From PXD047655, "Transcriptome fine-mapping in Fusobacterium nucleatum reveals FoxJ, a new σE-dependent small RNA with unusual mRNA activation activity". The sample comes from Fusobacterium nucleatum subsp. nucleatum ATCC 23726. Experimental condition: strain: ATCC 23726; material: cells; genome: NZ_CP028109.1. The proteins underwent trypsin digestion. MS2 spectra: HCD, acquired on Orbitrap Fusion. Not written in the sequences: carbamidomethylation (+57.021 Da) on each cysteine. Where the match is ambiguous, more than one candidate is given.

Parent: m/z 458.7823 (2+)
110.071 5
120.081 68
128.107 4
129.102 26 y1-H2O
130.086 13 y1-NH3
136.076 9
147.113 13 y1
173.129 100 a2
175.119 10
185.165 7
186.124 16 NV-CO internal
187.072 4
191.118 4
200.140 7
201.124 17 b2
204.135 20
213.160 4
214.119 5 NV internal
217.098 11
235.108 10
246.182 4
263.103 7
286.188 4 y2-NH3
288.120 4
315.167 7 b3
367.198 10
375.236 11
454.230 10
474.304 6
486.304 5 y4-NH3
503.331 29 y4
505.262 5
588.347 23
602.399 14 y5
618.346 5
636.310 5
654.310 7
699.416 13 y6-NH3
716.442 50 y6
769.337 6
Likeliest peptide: SINVSLRK (confidence 98%)
Mods: none
Mass error: -0.1 ppm
Share of listed intensity explained: 54%
Backbone bonds with an ion: 4 of 7
Source protein: Putative isocitrate dehydrogenase, NAD-dependent (icd, D5RBR5)
Residues: 79-86
Neutral mass: 915.550 Da
Order taken from the database: S1-I2, S5-R7
Probable second peptide in the scan: FDAESYGK, charge 2, m/z 458.71; its peaks: y2 204.135, b2 263.103, y3 367.198, y4 454.230, y6 654.310, y7 769.337